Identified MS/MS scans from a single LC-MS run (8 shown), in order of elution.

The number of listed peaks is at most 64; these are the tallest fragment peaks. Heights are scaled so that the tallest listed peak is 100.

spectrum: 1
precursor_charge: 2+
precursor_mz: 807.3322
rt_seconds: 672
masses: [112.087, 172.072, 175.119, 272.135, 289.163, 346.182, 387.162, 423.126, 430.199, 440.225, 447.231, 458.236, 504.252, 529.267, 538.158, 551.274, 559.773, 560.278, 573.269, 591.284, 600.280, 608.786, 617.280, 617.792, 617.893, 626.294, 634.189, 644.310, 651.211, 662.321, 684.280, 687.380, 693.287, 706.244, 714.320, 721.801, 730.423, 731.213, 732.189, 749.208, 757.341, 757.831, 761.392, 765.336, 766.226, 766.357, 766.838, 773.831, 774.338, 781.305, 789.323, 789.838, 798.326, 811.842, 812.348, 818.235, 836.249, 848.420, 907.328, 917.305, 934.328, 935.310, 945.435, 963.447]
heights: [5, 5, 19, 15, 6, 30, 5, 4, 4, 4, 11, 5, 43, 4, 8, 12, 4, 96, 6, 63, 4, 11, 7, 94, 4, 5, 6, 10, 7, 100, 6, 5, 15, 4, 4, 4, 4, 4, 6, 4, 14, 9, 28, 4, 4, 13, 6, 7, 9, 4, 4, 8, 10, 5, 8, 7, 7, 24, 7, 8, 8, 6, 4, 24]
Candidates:
1) NGGC[Trioxidation]DRDSVASGTGNR 90%
Elemental formula: C57H96N24O29S; Measured neutral mass: 1612.650 Da; Order not shown by the fragments: N1-G2
Peak labels: {"imm. R-NH3": 112.087, "b2": 172.072, "y1": 175.119, "y2-NH3": 272.135, "y2": 289.163, "y3": 346.182, "internal DRD": 387.162, "internal C[Trioxidation]DR": 423.126, "y4-NH3": 430.199, "y4": 447.231, "internal RDSV": 458.236, "y5": 504.252, "internal C[Trioxidation]DRD": 538.158, "y11-H2O++": 551.274, "y11++": 560.278, "y6-H2O": 573.269, "y6": 591.284, "y12-H2O++": 608.786, "y12++": 617.792, "b6-NH3": 634.189, "y7-H2O": 644.310, "b6": 651.211, "y7": 662.321, "y13-H2O++": 684.280, "y13++": 693.287, "y14++": 721.801, "b7-NH3": 749.208, "y8": 761.392, "p-H2O++": 798.326, "b8-NH3": 836.249, "y9": 848.420, "b9-H2O": 934.328, "b9-NH3": 935.310, "y10-H2O": 945.435, "y10": 963.447}

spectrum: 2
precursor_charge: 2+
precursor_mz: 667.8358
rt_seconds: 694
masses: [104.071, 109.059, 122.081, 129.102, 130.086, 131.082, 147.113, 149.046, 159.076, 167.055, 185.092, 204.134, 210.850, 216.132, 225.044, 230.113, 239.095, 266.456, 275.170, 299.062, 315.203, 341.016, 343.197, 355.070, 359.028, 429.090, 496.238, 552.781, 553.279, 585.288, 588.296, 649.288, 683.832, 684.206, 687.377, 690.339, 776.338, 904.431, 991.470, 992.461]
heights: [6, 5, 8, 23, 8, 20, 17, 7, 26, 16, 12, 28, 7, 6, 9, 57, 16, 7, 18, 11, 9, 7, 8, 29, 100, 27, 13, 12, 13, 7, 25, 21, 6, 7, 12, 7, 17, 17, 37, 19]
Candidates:
1) SAALSKEDQEAGK as its M+1 isotope 99%
Elemental formula: C54H92N16O23; Measured neutral mass: 1333.657 Da (M+1 peak); Order not shown by the fragments: S1-A2, D8-E10
Peak labels: {"y1-H2O": 129.102, "y1-NH3": 130.086, "a2": 131.082, "y1": 147.113, "b2": 159.076, "y2": 204.134, "internal SK": 216.132, "b3": 230.113, "y3": 275.170, "a4": 315.203, "b4": 343.197, "y9++": 496.238, "y10++": 552.781, "y10++ iso1": 553.279, "y11++": 588.296, "b7": 687.377, "y7": 776.338, "y8": 904.431, "y9": 991.470}

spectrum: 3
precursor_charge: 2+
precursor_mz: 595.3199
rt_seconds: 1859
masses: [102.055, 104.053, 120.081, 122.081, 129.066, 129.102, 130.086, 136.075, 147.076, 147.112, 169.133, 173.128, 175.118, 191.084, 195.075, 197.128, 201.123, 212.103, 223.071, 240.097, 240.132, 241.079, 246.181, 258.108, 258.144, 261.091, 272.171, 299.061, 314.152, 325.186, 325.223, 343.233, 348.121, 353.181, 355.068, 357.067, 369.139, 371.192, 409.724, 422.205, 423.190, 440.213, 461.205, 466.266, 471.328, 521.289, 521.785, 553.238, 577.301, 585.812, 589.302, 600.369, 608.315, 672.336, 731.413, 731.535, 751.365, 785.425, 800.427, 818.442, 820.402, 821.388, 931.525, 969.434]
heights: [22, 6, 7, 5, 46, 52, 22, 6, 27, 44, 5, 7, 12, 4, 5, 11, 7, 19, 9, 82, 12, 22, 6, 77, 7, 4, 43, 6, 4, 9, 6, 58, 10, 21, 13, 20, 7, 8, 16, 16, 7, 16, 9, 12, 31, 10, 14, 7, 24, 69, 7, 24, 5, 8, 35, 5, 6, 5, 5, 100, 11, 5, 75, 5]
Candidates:
1) EQLSMEKPVK as its M+1 isotope 99%
Elemental formula: C51H89N13O17S; Measured neutral mass: 1188.625 Da (M+1 peak); Order not shown by the fragments: E1-Q2
Peak labels: {"a1": 102.055, "imm. M": 104.053, "y1-H2O": 129.102, "y1-NH3": 130.086, "y1": 147.112, "internal PV-CO": 169.133, "internal LS-CO": 173.128, "internal PV": 197.128, "internal LS": 201.123, "b2-H2O": 240.097, "internal EK-H2O": 240.132, "b2-NH3": 241.079, "y2": 246.181, "b2": 258.108, "internal EK": 258.144, "internal ME": 261.091, "y3-H2O": 325.223, "y3": 343.233, "internal SME": 348.121, "b3-H2O": 353.181, "b3": 371.192, "y7++": 409.724, "b4-H2O": 440.213, "internal LSME": 461.205, "y8++": 466.266, "y4": 471.328, "y9-H2O++": 521.289, "y9-NH3++": 521.785, "p-H2O++": 585.812, "y5": 600.369, "y6": 731.413, "y7-H2O": 800.427, "y7": 818.442, "y8": 931.525}

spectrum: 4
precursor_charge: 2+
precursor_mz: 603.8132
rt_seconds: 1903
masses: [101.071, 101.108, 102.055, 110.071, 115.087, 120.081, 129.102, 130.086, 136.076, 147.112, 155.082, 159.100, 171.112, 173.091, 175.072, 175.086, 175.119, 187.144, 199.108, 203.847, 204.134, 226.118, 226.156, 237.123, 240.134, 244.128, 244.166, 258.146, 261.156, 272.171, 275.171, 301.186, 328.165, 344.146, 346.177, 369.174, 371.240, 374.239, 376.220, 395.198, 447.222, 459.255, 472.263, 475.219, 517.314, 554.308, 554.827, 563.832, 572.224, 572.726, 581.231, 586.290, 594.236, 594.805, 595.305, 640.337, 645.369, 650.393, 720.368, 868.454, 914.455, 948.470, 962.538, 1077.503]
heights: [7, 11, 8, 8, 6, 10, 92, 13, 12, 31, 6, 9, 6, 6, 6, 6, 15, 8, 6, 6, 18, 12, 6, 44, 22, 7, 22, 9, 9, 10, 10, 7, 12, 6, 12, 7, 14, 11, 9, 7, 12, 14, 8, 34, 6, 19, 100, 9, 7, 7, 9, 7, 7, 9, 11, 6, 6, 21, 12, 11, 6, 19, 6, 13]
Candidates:
1) KEEVSAWTAGK as its M+1 isotope 99%
Elemental formula: C53H84N14O18; Measured neutral mass: 1205.612 Da (M+1 peak); Order not shown by the fragments: E3-V4, S5-W7
Peak labels: {"a1": 101.108, "imm. E": 102.055, "y1-H2O": 129.102, "y1-NH3": 130.086, "y1": 147.112, "y2": 204.134, "b2-H2O": 240.134, "b2": 258.146, "y3": 275.171, "b3-H2O": 369.174, "y4": 376.220, "p-NH3++": 594.805, "p-NH3++ iso1": 595.305, "y7": 720.368, "y9": 948.470, "y10": 1077.503}

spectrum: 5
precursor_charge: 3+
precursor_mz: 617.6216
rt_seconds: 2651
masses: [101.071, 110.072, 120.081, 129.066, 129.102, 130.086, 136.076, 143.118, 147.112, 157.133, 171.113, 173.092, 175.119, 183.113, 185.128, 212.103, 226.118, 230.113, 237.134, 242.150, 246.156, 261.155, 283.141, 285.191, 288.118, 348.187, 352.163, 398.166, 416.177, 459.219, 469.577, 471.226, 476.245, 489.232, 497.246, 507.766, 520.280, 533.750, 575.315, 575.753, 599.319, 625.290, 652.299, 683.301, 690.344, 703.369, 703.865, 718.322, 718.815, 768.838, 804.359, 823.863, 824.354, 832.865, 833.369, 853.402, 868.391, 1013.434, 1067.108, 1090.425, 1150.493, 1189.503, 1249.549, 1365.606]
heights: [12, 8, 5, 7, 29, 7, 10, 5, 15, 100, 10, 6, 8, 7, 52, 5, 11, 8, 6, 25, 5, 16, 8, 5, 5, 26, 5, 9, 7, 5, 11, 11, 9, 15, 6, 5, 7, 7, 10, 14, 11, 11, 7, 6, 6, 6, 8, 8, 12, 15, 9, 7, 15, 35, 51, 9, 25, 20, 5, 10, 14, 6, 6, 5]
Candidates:
1) LAGATADVHC[Carbamidomethyl]YDVQSNK as its M+2 isotope 90%
Elemental formula: C77H121N23O28S; Measured neutral mass: 1849.843 Da (M+2 peak); Order not shown by the fragments: A6-D7
Peak labels: {"imm. Q": 101.071, "imm. H": 110.072, "internal AG": 129.066, "y1-H2O": 129.102, "y1-NH3": 130.086, "imm. Y": 136.076, "y1": 147.112, "a2": 157.133, "internal AT": 173.092, "b2": 185.128, "y4-NH3++": 230.113, "internal VH": 237.134, "b3": 242.150, "y2": 261.155, "internal TAD": 288.118, "y3": 348.187, "internal DVH": 352.163, "y4-NH3": 459.219, "y4": 476.245, "y5": 575.315, "y9++": 575.753, "y10++": 625.290, "y6": 690.344, "y12++": 718.322, "y13++": 768.838, "y14++": 804.359, "y15-H2O++": 823.863, "y15-NH3++": 824.354, "y15++": 832.865, "y15++ iso1": 833.369, "y7": 853.402, "y16++": 868.391, "y8": 1013.434, "y9": 1150.493, "y10": 1249.549}

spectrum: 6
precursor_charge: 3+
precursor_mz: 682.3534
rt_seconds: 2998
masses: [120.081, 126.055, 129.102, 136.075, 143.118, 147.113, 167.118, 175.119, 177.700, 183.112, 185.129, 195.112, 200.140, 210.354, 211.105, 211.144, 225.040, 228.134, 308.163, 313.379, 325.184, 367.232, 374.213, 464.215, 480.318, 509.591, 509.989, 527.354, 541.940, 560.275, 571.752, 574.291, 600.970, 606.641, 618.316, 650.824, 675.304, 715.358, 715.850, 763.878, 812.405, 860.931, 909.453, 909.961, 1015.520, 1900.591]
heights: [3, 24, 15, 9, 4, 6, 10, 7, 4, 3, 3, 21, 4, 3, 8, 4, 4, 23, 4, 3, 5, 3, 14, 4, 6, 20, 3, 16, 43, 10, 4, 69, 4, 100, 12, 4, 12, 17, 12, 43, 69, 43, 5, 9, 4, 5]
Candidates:
1) LNPPPPPSGGLGGTKN[Deamidated]ADQAR 90%
Elemental formula: C87H141N27O30; Measured neutral mass: 2044.038 Da; Order not shown by the fragments: L1-N2, P7-K15, A17-D18, Q19-A20
Peak labels: {"y1": 175.119, "a2": 200.140, "b2-NH3": 211.105, "b2": 228.134, "b3-NH3": 308.163, "b3": 325.184, "y3": 374.213, "y5": 560.275, "y18+++": 574.291, "y19+++": 606.641, "y6": 675.304, "y15++": 715.358, "y16++": 763.878, "y17++": 812.405, "y18++": 860.931, "y19++": 909.453, "y19++ iso1": 909.961}

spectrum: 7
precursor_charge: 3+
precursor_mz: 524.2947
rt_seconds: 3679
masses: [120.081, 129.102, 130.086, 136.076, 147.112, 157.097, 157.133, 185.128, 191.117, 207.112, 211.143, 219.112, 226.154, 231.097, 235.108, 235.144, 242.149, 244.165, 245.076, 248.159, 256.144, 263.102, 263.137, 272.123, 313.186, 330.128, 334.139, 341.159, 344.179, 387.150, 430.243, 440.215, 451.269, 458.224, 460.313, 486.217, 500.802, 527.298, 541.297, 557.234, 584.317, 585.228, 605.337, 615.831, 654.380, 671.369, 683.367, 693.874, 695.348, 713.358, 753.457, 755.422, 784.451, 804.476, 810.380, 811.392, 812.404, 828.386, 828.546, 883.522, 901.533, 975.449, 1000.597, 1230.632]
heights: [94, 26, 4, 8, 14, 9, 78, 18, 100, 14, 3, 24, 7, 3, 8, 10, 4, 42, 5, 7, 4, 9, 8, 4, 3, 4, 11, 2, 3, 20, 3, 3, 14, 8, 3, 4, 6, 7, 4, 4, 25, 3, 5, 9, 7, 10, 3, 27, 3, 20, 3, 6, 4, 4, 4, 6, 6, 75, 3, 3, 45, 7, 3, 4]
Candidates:
1) AIGVDDVPSKEVLTK 99%
Elemental formula: C69H119N17O24; Measured neutral mass: 1569.862 Da; Order not shown by the fragments: A1-I2, S9-E11, V12-L13
Peak labels: {"y1-H2O": 129.102, "y1-NH3": 130.086, "y1": 147.112, "a2": 157.133, "b2": 185.128, "b3": 242.149, "y2": 248.159, "internal GVD": 272.123, "internal PSK": 313.186, "internal VDD": 330.128, "internal GVDD": 387.150, "y8++": 451.269, "y4": 460.313, "y9++": 500.802, "internal PSKEV": 541.297, "y11++": 615.831, "internal PSKEVL": 654.380, "y13++": 693.874, "y7": 804.476, "y8-H2O": 883.522, "y8": 901.533, "y9": 1000.597}

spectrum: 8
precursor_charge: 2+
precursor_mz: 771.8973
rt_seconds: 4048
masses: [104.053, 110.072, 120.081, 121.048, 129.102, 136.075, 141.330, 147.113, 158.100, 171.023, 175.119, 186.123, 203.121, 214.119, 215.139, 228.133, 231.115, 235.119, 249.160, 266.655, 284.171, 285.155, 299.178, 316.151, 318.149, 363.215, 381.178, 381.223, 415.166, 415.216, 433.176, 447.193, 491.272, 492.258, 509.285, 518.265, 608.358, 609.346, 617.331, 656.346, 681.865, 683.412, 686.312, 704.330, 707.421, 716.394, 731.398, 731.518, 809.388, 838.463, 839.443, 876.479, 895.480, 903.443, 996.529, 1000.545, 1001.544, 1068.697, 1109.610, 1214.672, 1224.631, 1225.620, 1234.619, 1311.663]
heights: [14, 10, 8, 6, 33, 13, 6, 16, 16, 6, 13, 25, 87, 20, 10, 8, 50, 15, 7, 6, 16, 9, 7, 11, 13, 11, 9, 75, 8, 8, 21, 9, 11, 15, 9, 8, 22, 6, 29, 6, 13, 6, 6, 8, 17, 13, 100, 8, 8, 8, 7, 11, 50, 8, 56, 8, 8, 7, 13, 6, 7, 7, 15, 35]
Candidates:
1) MVSDLTGMVVQPHK as its M+1 isotope 99%
Elemental formula: C66H112N18O20S2; Measured neutral mass: 1541.780 Da (M+1 peak); Order not shown by the fragments: M1-V2
Peak labels: {"imm. M": 104.053, "imm. H": 110.072, "y1-H2O": 129.102, "y1": 147.113, "a2": 203.121, "internal LT": 215.139, "internal VQ": 228.133, "b2": 231.115, "internal PH": 235.119, "y2": 284.171, "internal SDL": 316.151, "b3": 318.149, "y3-H2O": 363.215, "y3": 381.223, "b4-H2O": 415.166, "internal VSDL": 415.216, "b4": 433.176, "y4-H2O": 491.272, "y4-NH3": 492.258, "y4": 509.285, "y5": 608.358, "y12++": 656.346, "b7-H2O": 686.312, "b7": 704.330, "y6": 707.421, "y7": 838.463, "y8": 895.480, "y9": 996.529, "y10": 1109.610, "y11": 1224.631, "y12": 1311.663}

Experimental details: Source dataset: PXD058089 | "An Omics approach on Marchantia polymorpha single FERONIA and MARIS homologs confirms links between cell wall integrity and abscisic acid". Species: Marchantia polymorpha. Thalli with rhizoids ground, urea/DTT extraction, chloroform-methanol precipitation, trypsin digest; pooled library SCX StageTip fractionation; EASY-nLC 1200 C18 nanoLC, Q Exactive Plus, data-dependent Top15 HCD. Sample details: run type: fraction series; material: thallus with rhizoids; pooled conditions: Tak-1, Tak-2, Mpfer-1, Mpmri-1; extract: strong cation exchange fractionation; fraction: SCX fraction 6. Proteins were subjected to digestion with trypsin. The spectra come from Q Exactive Plus, and fragmentation was by HCD.